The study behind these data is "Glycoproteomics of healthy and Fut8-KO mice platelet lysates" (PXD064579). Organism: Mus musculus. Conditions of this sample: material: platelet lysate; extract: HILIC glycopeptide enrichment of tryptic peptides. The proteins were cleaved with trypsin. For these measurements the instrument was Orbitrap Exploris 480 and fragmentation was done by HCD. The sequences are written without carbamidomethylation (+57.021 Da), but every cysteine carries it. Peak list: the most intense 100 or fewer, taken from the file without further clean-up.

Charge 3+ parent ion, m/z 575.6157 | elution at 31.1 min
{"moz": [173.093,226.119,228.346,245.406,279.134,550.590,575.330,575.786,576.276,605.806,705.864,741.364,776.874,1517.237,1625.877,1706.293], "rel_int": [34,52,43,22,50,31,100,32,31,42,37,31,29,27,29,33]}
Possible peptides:
1) ATAAAESSDGSIKKEPY, probability 0.90
Error: -0.7 ppm; Share of listed intensity explained: 33%; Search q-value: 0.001; Precursor neutral mass: 1723.825 Da; Residues whose order the peaks leave open: A1-T2, A4-E6, S7-E15, P16-Y17
Matched peaks:
b2+: 173.093
b3-H2O+: 226.119
y2+: 279.134
y11++: 605.806
y14++: 741.364